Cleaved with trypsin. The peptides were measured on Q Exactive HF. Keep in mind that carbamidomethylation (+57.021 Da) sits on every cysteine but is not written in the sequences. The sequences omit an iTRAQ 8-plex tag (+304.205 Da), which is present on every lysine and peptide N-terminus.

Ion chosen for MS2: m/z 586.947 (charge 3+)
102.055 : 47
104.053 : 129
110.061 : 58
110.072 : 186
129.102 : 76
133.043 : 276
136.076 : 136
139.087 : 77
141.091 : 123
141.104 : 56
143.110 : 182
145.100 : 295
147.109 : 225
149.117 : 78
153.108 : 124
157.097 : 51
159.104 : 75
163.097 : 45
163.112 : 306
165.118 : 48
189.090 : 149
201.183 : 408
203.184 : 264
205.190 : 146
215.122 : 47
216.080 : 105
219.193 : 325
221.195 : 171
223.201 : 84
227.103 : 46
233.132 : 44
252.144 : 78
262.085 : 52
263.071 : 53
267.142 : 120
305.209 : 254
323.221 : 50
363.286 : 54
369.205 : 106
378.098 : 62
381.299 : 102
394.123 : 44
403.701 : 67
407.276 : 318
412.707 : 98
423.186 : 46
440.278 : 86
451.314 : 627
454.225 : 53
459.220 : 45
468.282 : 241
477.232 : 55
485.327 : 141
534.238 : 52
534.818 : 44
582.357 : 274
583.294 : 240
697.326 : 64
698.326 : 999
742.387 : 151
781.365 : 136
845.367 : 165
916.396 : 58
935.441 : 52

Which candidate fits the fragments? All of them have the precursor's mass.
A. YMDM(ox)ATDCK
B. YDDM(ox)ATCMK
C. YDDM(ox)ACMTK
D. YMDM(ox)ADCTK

Candidate B.

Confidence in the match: firm
Labelled peaks: 698.326 -> b3; 451.314 -> y1; 133.043 -> C(cam) immonium; 582.357 -> y2; 305.209 -> cleaved tag; 468.282 -> b1; 583.294 -> b2; 845.367 -> b4; 742.387 -> y3; 136.076 -> Y immonium; 781.365 -> b4-CH4SO; 104.053 -> M immonium; 440.278 -> a1; 378.098 -> DDM(ox) internal; 916.396 -> b5